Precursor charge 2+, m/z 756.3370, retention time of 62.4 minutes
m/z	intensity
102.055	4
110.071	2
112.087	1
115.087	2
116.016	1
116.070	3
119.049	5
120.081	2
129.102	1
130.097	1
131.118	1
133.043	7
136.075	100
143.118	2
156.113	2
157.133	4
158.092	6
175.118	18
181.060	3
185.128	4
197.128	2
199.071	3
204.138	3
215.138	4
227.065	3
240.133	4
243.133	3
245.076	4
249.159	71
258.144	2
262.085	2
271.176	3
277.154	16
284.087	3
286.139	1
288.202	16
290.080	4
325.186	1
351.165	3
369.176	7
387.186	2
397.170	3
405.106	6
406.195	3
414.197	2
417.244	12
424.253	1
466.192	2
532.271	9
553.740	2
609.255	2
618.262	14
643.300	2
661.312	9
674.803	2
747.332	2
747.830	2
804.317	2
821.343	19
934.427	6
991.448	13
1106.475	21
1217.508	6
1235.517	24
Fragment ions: y1 175.118, y2 288.202, y3 417.244, y4 532.271, y5 661.312, y6 821.343, y7 934.427, y8 991.448, y9 1106.475, y9++ 553.740, y10 1235.517, y10++ 618.262, y11++ 674.803, b2 277.154, b3 406.195, y1-NH3 158.092, y2-NH3 271.176, y5-H2O 643.300, y6-NH3 804.317, y10-H2O 1217.508, y10-H2O++ 609.255, a2 249.159, p-H2O++ 747.332, internal IE-CO 215.138, internal EN(+0.98)-H2O 227.065, internal IE 243.133, internal EN(+0.98) 245.076, internal C(+57.02)E-CO 262.085, internal N(+0.98)GL 286.139, internal C(+57.02)E 290.080, internal C(+57.02)ED 405.106, immonium E 102.055, immonium R-NH3 112.087, immonium C(cam) 133.043, immonium Y 136.075, p-H2O++ iso1 747.830
Call: YIEN(+0.98)GLC(+57.02)EDELR
Conf.: 99%
PTMs: deamidation on N4 and carbamidomethylation on C7
Calculated mass: 1510.6610 Da
Protein: Tetraspanin (Bma-tsp-9, A3FM24)
Organism: Brugia malayi
Precursor neutral mass: 1510.659 Da

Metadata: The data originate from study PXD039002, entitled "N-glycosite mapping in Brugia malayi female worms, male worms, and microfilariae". The biological material was derived from Brugia malayi. Sample details: material: microfilariae; time: microfilariae; treatment: PNGase F deglycosylation in 18O water; extract: total tryptic peptides (no enrichment). The enzyme used for digestion was trypsin. Fragmentation by HCD; spectra measured on Q Exactive.